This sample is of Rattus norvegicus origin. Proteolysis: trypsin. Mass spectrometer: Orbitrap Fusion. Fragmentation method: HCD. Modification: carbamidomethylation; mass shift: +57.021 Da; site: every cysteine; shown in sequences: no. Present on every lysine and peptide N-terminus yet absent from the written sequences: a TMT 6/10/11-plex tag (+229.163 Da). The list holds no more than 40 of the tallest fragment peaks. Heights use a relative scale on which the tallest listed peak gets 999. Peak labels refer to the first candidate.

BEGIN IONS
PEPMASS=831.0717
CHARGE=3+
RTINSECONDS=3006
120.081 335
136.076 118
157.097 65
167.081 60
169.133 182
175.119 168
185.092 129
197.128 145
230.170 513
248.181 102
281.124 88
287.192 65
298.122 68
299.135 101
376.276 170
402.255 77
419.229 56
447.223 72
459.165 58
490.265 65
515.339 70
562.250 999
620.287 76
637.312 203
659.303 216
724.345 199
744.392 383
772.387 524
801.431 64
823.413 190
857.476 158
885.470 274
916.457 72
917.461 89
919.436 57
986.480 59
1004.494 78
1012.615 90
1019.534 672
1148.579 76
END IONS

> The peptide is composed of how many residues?
20 residues in total.

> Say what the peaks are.
y1	175.119
y5	637.312
y6	724.345
y7	823.413
y9	1019.534
y10	1148.579
b1	287.192
b2	447.223
b3	562.250
b4	659.303
b5	772.387
b6	885.470
y5-NH3	620.287
a2	419.229
a5	744.392
a6	857.476
int. PS-CO	157.097
int. PS-H2O	167.081
int. PV-CO	169.133
int. PS	185.092
int. PV	197.128
int. PSN-H2O	281.124
int. PSN	299.135
int. PSNC	459.165
immonium F	120.081
cleaved tag	230.170

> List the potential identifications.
{"GCDPLLPSNCEPVVSPSMFR": "99%"}

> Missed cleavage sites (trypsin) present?
None.

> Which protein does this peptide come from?
mRNA (2'-O-methyladenosine-N(6)-)-methyltransferase (Pcif1, A6JXC6), residues 245 to 264.

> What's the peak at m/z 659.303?
That peak, m/z 659.303, is b4: the first 4 residues (GCDP), charge 1+.